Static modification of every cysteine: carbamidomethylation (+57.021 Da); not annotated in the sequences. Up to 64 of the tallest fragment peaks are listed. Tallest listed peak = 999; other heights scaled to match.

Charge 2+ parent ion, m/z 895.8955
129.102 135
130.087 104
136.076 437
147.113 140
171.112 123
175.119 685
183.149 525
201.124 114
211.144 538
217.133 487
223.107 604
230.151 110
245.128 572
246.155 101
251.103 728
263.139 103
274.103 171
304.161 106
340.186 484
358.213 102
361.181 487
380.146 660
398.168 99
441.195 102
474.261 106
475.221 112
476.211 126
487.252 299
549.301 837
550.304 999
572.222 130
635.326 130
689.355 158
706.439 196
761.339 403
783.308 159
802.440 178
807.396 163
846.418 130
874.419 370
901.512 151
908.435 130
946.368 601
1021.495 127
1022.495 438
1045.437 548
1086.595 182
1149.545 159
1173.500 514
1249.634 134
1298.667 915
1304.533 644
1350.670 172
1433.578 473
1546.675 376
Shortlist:
1) FPLEMQVYCFDADR (prob. 99%)
Modified residues: only the fixed ones
Elemental formula: C80H115N19O24S2
Calculated mass: 1789.7804 Da
Share of listed intensity explained: 39%
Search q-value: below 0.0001
Taxon: Mus musculus
Order taken from the database: F1-P2, C9-F10, A12-D13
Ions assigned:
129.102 135 n/a
130.087 104 n/a
136.076 437 Imm-Y
147.113 140 n/a
171.112 123 n/a
175.119 685 y1
183.149 525 n/a
201.124 114 n/a
211.144 538 n/a
217.133 487 a2
223.107 604 n/a
230.151 110 n/a
245.128 572 b2
246.155 101 n/a
251.103 728 n/a
263.139 103 n/a
274.103 171 n/a
304.161 106 n/a
340.186 484 internal PLE
358.213 102 b3
361.181 487 y3
380.146 660 n/a
398.168 99 n/a
441.195 102 n/a
474.261 106 n/a
475.221 112 n/a
476.211 126 y4
487.252 299 b4
549.301 837 n/a
550.304 999 n/a
572.222 130 n/a
635.326 130 n/a
689.355 158 n/a
706.439 196 n/a
761.339 403 n/a
783.308 159 y6
802.440 178 n/a
807.396 163 n/a
846.418 130 n/a
874.419 370 n/a
901.512 151 n/a
908.435 130 n/a
946.368 601 y7
1021.495 127 n/a
1022.495 438 n/a
1045.437 548 y8
1086.595 182 n/a
1149.545 159 n/a
1173.500 514 y9
1249.634 134 n/a
1298.667 915 n/a
1304.533 644 y10
1350.670 172 n/a
1433.578 473 y11
1546.675 376 y12

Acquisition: Species sampled: Mus musculus. Whole brain lysate pretreated with GDP or GTPγS; anti-Gαo or control IgG crosslinked-bead IP; short SDS-PAGE gel plug, in-gel trypsin digestion; nanoACQUITY UPLC C18, Q Exactive Plus DDA HCD. Recorded for this sample: material: whole brain lysate immunoprecipitate; treatment: anti-Gαo IP, GTPγS; dose: 100 µM nucleotide; extract: gel plug in-gel tryptic digest. Enzyme: trypsin. The peptides were measured on Q Exactive Plus.